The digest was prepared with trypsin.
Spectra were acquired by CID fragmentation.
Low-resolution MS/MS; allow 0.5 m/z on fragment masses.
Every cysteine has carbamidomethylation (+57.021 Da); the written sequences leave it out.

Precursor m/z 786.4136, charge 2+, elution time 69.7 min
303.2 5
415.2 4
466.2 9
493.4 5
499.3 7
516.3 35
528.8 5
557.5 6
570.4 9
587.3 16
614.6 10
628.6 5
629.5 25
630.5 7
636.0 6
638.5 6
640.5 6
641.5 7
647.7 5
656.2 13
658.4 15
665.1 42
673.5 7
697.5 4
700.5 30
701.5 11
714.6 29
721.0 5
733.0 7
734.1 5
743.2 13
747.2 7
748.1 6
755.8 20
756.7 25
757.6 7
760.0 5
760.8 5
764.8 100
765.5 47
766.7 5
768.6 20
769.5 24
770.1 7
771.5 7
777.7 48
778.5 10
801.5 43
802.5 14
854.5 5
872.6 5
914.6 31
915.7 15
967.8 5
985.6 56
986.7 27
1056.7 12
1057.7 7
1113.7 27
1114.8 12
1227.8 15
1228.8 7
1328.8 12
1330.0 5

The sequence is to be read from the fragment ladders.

The 2+ precursor at m/z 786.4136 corresponds to a neutral mass of 1570.813 Da.

y series, C-terminal residue first, counted from water plus a proton (19.018):
y2 303.2: +284.2 = a gap (could be F + H, or H + M(+15.99), or K/Q + R, in either order)
y3 466.2: +163.0 = Y
y4 629.5: +163.3 = Y
y5 700.5: +71.0 = A
y6 801.5: +101.0 = T
y7 914.6: +113.1 = L/I
y8 985.6: +71.0 = A
y9 1056.7: +71.1 = A
y10 1113.7: +57.0 = G
y11 1227.8: +114.1 = N
y12 1328.8: +101.0 = T
Intact peptide (MH+) less the final y ion: 243.0 = a gap (could be D + K/Q, or E + N, or G + W, or R + S, in either order)

The b series goes from the N-terminus, and its starting value is a proton (1.007):
b 516.3: +515.3 = residues left unassigned
b 587.3: +71.0 = A
b 658.4: +71.1 = A
b 771.5: +113.1 = L/I
b 872.6: +101.1 = T

That gives (243.0 Da)TNGAALTAYY(284.2 Da); these steps do not settle the rest. L = Leu or Ile.

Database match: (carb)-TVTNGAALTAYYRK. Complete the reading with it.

- (carb)-TV: calculated 243.122, observed 243.0
- RK: calculated 284.196, observed 284.2
Calculated mass 1570.810 Da; observed 1570.813 Da.

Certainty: fairly confident, 90%
Matched peaks: 303.2 y(2), 466.2 y(3), 493.4 y(8)(2+), 499.3 b(5)-17, 516.3 b(5), 528.8 y(9)(2+), 557.5 y(10)(2+), 570.4 b(6)-17, 587.3 b(6), 614.6 y(11)(2+), 629.5 y(4), 640.5 b(7)-18, 658.4 b(7), 665.1 y(12)(2+), 700.5 y(5), 701.5 y(5) iso1, 714.6 y(13)(2+), 771.5 b(8), 777.7 p-18(2+), 801.5 y(6), 802.5 y(6) iso1, 854.5 b(9)-18, 872.6 b(9), 914.6 y(7), 915.7 y(7) iso1, 985.6 y(8), 986.7 y(8) iso1, 1056.7 y(9), 1057.7 y(9) iso1, 1113.7 y(10), 1114.8 y(10) iso1, 1227.8 y(11), 1228.8 y(11) iso1, 1328.8 y(12)